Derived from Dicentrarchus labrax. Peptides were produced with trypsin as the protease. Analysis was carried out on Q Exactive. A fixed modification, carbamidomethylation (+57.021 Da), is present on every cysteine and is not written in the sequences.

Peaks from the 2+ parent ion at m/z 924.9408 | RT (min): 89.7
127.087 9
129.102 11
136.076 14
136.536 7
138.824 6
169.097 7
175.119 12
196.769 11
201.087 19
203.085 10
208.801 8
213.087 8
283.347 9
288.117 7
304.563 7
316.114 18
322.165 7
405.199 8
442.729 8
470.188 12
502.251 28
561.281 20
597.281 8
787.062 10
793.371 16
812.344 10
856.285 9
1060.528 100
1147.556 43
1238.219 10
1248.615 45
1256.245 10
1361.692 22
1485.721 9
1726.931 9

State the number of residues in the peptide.
18 residues long.

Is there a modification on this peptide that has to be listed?
No, none to report.

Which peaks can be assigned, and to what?
175.119 = y1 +R; 561.281 = y5; 793.371 = y7 +TM; 1060.528 = y10 +PAV; 1147.556 = y11 +S; 1248.615 = y12 +T; 1361.692 = y13 +L; 201.087 = b2 +AE; 316.114 = b3 +D; 470.188 = b5-H2O; 288.117 = a3; 169.097 = internal PA

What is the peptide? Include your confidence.
AEDATLTSPAVTMPTMGR
Posterior probability: 99%

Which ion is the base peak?
The identity of the m/z 1060.528 peak is y10: the last 10 residues (PAVTMPTMGR), charge 1+.